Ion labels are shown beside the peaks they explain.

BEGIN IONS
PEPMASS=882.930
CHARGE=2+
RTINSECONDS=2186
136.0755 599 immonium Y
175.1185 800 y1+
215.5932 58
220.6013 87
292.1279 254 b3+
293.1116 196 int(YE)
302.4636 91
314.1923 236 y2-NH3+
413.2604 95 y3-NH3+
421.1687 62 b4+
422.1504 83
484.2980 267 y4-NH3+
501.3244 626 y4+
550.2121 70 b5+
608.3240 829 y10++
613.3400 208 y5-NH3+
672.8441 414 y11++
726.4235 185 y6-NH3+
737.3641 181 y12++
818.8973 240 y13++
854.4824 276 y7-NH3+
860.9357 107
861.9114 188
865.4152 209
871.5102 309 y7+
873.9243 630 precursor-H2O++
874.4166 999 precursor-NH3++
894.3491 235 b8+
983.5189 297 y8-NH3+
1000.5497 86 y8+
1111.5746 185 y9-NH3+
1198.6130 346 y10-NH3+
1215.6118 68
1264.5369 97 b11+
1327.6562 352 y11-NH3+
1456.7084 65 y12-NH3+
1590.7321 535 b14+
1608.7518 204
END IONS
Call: GAYEESQEQLEAVRR (prob. 0.99)
Elemental formula: C73H117N23O28
Calculated monoisotopic mass: 1763.8438 Da
Intensity explained: 90%
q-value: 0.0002
Order taken from the database: G1-A2, S6-Q7, Q9-E11, A12-R14

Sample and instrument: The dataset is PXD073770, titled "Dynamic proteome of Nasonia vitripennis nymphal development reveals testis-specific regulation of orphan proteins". The sample was prepared from Nasonia vitripennis. Protease: trypsin. The instrument used was Q Exactive HF.